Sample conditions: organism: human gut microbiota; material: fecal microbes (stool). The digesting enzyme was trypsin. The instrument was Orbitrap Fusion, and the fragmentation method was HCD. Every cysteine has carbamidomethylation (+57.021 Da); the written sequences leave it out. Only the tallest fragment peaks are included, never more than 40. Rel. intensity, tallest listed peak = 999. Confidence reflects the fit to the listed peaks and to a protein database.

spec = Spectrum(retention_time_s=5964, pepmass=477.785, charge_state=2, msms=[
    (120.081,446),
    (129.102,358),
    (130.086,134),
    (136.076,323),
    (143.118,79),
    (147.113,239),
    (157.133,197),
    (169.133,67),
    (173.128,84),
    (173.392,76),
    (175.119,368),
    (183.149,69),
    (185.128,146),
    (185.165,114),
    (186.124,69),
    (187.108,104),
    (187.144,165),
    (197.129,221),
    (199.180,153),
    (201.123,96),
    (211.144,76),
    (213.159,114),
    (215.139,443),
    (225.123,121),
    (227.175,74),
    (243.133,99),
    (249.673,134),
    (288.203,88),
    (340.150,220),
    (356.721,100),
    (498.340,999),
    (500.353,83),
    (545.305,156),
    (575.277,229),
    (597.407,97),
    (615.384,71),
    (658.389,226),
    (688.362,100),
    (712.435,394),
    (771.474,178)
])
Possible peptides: {"ELDVPIIR": "99%"}
Mods: none; Backbone bonds with an ion: 5 of 7; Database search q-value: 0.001; Precursor neutral mass: 953.555 Da
Fragment matches: 169.133: VP-CO internal | 175.119: y1 | 183.149: PI-CO internal | 197.129: VP internal | 199.180: II-CO internal | 211.144: PI internal | 215.139: a2 | 225.123: b2-H2O | 227.175: II internal | 243.133: b2 | 249.673: y4 2+ | 288.203: y2 | 340.150: b3-H2O | 356.721: y6 2+ | 498.340: y4 | 597.407: y5 | 712.435: y6